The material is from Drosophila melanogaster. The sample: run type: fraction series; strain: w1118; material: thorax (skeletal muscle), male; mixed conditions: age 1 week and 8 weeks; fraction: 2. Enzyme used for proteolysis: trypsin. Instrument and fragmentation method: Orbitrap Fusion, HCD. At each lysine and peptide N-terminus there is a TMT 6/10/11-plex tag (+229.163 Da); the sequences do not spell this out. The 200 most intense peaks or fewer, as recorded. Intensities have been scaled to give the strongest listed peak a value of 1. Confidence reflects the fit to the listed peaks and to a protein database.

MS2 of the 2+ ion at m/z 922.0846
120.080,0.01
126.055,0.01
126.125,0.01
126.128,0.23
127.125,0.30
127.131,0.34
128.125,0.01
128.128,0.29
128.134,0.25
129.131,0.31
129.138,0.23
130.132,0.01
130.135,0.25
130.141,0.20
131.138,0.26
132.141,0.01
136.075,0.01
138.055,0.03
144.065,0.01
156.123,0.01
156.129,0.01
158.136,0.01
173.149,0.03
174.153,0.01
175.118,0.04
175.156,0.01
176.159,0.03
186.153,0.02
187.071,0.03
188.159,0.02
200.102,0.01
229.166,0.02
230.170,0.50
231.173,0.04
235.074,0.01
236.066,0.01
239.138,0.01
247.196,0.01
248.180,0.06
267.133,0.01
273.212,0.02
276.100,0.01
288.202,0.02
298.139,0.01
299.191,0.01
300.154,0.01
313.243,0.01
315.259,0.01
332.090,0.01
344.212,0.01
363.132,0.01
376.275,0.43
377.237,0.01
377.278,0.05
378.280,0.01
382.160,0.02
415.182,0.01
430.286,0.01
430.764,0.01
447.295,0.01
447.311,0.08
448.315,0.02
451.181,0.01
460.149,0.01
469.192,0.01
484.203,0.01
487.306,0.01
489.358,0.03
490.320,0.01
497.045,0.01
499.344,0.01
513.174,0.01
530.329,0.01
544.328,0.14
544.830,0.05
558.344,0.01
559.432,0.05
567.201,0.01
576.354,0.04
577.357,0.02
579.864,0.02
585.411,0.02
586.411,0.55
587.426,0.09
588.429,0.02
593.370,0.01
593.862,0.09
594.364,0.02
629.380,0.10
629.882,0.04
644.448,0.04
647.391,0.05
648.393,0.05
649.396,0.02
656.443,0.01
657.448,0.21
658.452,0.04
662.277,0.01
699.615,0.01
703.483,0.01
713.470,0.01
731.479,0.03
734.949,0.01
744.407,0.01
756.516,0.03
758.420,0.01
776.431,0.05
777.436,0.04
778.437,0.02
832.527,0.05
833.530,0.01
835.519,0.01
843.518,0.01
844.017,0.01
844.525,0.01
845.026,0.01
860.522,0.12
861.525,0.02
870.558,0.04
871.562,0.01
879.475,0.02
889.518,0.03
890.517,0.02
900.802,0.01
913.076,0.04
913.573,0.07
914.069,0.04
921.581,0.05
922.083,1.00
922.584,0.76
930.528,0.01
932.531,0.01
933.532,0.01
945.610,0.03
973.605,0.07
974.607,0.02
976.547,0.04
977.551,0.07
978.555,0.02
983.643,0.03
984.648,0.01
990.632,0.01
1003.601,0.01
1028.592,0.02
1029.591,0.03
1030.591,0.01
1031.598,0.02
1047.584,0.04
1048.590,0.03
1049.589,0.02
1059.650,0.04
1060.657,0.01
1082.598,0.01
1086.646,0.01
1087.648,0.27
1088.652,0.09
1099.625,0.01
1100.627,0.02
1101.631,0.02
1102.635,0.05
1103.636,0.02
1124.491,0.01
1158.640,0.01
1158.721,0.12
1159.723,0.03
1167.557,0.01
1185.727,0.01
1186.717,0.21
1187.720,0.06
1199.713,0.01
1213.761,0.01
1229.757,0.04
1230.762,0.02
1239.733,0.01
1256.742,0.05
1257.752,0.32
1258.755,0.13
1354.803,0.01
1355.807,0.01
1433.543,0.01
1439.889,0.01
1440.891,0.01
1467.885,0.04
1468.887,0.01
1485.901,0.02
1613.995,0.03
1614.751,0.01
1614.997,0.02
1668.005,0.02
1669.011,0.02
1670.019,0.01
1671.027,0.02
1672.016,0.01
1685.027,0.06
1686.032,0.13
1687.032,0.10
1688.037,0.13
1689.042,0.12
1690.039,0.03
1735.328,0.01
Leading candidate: KGSELNVAPLK - almost certain
Mods: only the fixed ones
Calculated mass: 1842.1547 Da
Precursor error: -0.0 ppm
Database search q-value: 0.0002
Protein match: Carbonic anhydrase (CAH1, Q9V396)
Protein positions: 40-50
Taxon: Drosophila melanogaster
Measured neutral mass: 1842.155 Da
Residues whose order the peaks leave open: none
Peaks accounted for:
* 126.13 = tag reporter
* 126.13 = tag reporter
* 127.13 = tag reporter
* 127.13 = tag reporter
* 128.13 = tag reporter
* 128.13 = tag reporter
* 128.13 = tag reporter
* 129.13 = tag reporter
* 129.14 = tag reporter
* 130.13 = tag reporter
* 130.14 = tag reporter
* 130.14 = tag reporter
* 131.14 = tag reporter
* 132.14 = tag reporter iso1
* 230.17 = cleaved tag
* 231.17 = cleaved tag iso1
* 376.28 = y1
* 377.28 = y1 iso1
* 378.28 = y1 iso2
* 487.31 = b5^2+
* 489.36 = y2
* 544.33 = b6^2+
* 544.83 = b6^2+ iso1
* 559.43 = a1
* 586.41 = y3
* 587.43 = b1
* 588.43 = b1 iso1
* 593.86 = b7^2+
* 594.36 = b7^2+ iso1
* 629.38 = b8^2+
* 629.88 = b8^2+ iso1
* 644.45 = b2
* 657.45 = y4
* 658.45 = y4 iso1
* 703.48 = a3
* 713.47 = b3-H2O
* 731.48 = b3
* 756.52 = y5
* 832.53 = a4
* 833.53 = a4 iso1
* 860.52 = b4
* 861.53 = b4 iso1
* 870.56 = y6
* 871.56 = y6 iso1
* 913.08 = prec-H2O^2+
* 913.57 = prec-NH3^2+
* 914.07 = prec-NH3^2+ iso1
* 922.08 = prec^2+
* 922.58 = prec^2+ iso1
* 945.61 = a5
* 973.61 = b5
* 974.61 = b5 iso1
* 983.64 = y7
* 984.65 = y7 iso1
* 1059.65 = a6
* 1060.66 = a6 iso1
* 1087.65 = b6
* 1088.65 = b6 iso1
* 1158.72 = a7
* 1159.72 = a7 iso1
* 1186.72 = b7
* 1187.72 = b7 iso1
* 1199.71 = y9
* 1229.76 = a8
* 1230.76 = a8 iso1
* 1239.73 = b8-H2O
* 1256.74 = y10
* 1257.75 = b8
* 1258.76 = b8 iso1
* 1354.80 = b9
* 1355.81 = b9 iso1
* 1439.89 = a10
* 1440.89 = a10 iso1
* 1467.89 = b10
* 1468.89 = b10 iso1